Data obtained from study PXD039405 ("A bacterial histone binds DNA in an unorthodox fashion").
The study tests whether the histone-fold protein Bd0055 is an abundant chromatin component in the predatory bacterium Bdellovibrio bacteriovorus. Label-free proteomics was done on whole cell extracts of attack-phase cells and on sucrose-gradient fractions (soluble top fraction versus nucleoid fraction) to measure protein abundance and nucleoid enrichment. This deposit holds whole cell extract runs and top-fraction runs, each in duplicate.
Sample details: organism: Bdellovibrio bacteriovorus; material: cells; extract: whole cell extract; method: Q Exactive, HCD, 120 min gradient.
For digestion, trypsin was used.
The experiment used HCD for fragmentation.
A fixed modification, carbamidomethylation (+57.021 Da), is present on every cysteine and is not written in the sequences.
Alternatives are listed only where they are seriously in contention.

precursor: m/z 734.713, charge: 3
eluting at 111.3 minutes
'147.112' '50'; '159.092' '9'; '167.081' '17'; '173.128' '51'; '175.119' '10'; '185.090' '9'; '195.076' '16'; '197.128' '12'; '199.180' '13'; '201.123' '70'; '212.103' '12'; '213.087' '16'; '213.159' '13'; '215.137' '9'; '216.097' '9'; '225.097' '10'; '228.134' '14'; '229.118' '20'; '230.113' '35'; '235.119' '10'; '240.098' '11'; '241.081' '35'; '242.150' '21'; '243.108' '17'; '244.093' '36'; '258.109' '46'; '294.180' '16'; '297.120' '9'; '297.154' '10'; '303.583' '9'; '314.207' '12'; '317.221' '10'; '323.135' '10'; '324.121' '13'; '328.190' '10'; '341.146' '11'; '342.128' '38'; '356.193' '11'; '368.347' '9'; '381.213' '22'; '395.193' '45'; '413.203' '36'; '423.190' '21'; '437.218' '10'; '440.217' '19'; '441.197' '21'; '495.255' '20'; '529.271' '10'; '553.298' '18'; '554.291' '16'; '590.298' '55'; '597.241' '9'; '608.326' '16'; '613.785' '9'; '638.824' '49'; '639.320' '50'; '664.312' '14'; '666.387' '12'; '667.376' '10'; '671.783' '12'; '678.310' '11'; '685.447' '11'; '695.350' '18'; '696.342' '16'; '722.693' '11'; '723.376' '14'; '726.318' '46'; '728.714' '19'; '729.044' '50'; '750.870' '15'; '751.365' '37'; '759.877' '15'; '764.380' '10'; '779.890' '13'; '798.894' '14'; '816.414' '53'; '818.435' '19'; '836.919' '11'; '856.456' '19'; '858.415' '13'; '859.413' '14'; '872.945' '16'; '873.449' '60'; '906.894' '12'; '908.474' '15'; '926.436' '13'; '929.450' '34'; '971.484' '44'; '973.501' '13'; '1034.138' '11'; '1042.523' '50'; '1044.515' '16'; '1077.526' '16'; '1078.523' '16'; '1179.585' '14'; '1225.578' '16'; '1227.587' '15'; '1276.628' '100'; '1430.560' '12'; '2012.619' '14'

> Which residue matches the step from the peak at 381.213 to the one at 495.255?
The distance between the peaks is 114.042, which fits the residue mass of asparagine (N), 114.043.

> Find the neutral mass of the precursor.
(m/z − 1.00728) × 3 = 2201.117 Da.

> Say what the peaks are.
y1 +K (147.112), y2 +F (294.180), y3 +S (381.213), y4 +N (495.255), y7 +FTI (856.456), y8 +D (971.484), y9 +A (1042.523), y10 +H (1179.585), y10^2 (590.298), y11 +P (1276.628), y11^2 (638.824), y13^2 +QN (759.877), y14^2 +L (816.414), y15^2 +L (872.945), b2 +QE (258.109), y13-H2O^2 (750.870), y13-NH3^2 (751.365), b2-H2O (240.098), b2-NH3 (241.081), b3-H2O (341.146), b3-NH3 (342.128), b4-H2O (440.217), b4-NH3 (441.197), b5-H2O (553.298), b5-NH3 (554.291), b6-H2O (666.387), b6-NH3 (667.376), b8-H2O (908.474), a2 (230.113), precursor-H2O^3 (728.714), precursor-NH3^3 (729.044), TV-CO internal (173.128), TI-H2O internal (197.128), TV internal (201.123), NP internal (212.103), VL internal (213.159), TI internal (215.137), IN internal (228.134), PH internal (235.119), LQ internal (242.150), QN internal (243.108), TVL internal (314.207), LQN internal (356.193), y11^2 13C (639.320)

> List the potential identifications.
QETVLLQNPHADFTINSFK
Chance of being right: 0.99